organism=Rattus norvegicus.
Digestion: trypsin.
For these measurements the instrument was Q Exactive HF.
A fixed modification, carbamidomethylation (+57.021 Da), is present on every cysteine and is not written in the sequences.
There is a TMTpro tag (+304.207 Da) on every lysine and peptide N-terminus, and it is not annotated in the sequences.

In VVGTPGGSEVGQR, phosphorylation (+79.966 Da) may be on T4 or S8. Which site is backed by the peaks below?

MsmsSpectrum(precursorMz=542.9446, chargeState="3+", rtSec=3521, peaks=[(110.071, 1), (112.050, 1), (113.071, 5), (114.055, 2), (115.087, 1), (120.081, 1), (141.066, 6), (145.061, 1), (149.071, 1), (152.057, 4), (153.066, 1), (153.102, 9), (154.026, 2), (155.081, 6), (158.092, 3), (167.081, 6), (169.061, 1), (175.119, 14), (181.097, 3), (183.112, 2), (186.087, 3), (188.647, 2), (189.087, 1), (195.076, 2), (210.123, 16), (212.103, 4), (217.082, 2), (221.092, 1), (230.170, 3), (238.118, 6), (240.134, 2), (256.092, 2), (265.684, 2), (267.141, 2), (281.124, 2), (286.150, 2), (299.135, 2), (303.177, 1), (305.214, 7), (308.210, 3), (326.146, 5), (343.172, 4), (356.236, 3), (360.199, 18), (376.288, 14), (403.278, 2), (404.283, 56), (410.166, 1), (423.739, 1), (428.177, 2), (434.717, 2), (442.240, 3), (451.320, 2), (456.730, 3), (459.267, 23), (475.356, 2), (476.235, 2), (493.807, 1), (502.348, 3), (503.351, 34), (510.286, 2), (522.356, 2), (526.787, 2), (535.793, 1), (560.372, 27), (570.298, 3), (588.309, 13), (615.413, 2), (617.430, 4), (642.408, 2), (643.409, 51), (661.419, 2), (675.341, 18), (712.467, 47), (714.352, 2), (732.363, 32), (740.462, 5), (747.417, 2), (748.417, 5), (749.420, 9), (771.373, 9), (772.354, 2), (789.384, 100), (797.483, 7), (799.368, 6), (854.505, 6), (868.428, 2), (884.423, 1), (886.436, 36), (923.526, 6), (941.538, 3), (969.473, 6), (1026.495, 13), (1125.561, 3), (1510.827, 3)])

ion(s): y7 at 732.363, y8 at 789.384 and y9 at 886.436 | fits: T4 | does not fit: S8. The site of modification is T4; the peptide is VVGT[+79.9663]PGGSEVGQR.

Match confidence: secure
Peak labels: y1 = 175.119; y2 = 303.177; y3 = 360.199; y4 = 459.267; y5 = 588.309; y6 = 675.341; y7 = 732.363; y8 = 789.384; y9 = 886.436; b1 = 404.283; b2 = 503.351; b3 = 560.372; y1-17 = 158.092; y2-17 = 286.150; y3-17 = 343.172; y4-17 = 442.240; y5-18 = 570.298; y7-18 = 714.352; y8-18 = 771.373; y8-17 = 772.354; y9-18 = 868.428; y9-18(2+) = 434.717; y10-98 = 969.473; y11-98 = 1026.495; y12-98 = 1125.561; b4-98 = 643.409; b5-98 = 740.462; b6-98 = 797.483; b7-98 = 854.505; b8-98 = 941.538; a1 = 376.288; a2 = 475.356; prec-98(3+) = 510.286; GS internal = 145.061; PG internal = 155.081; GQ internal = 186.087; SE-28 internal = 189.087; PGG internal = 212.103; SE internal = 217.082; PGGS internal = 299.135; PGGSE internal = 428.177; intact tag = 305.214